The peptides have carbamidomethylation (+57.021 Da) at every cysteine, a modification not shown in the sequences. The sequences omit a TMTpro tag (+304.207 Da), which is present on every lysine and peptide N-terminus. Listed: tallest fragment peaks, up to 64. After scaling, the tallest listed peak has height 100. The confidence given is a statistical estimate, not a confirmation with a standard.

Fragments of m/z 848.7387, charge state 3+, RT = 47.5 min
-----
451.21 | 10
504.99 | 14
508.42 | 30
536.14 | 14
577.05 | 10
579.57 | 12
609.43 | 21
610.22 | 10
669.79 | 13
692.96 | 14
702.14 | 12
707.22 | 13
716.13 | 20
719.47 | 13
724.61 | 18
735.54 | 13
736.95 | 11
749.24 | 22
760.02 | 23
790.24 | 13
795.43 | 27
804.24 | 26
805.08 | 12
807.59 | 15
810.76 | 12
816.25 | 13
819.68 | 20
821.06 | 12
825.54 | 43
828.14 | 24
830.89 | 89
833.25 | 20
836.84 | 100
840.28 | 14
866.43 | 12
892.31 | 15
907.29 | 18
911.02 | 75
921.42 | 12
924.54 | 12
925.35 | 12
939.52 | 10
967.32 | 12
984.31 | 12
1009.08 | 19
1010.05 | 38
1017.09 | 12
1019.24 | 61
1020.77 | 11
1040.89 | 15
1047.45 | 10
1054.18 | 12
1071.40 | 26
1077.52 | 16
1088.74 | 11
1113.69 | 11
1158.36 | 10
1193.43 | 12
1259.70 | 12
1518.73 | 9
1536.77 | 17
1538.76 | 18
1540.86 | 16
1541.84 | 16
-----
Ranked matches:
- SCSGVEFSTS(+27.99)GSSNTDTGK [tentative, 50%]
- SCSGVEFSTSGS(+27.99)SNTDTGK [doubtful, 15%]
- SCSGVEFST(+27.99)SGSSNTDTGK [doubtful, 15%]
Neutral mass: 2543.194 Da
Assignments, assuming the first:
- 508.42: y2 +GK
- 609.43: y3 +T
- 724.61: y4 +D
- 825.54: y5 +T
- 939.52: y6 +N
- 1113.69: y8 +SS
- 795.43: b5
- 924.54: b6 +E
- 1259.70: b9 +FST
- 1518.73: b12 +S(+27.99)GS
- 760.02: b12²⁺
- 911.02: b15²⁺ +SNT
- 1019.24: b17²⁺ +DT
- 1047.45: b18²⁺ +G
- 1010.05: b17-H2O²⁺

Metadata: Sampled organism(s): Mus musculus. Conditions of this sample: material: liver; mixed channels: liver from 8 mouse strains (129S1/SvImJ, A/J, C57BL/6J, CAST/EiJ, NOD/ShiLtJ, NZO/HlLtJ, PWK/PhJ, WSB/EiJ). The peptides result from digestion with trypsin. Setup: Orbitrap Eclipse, CID. Fragments were measured at unit resolution, so match them within 0.5 m/z.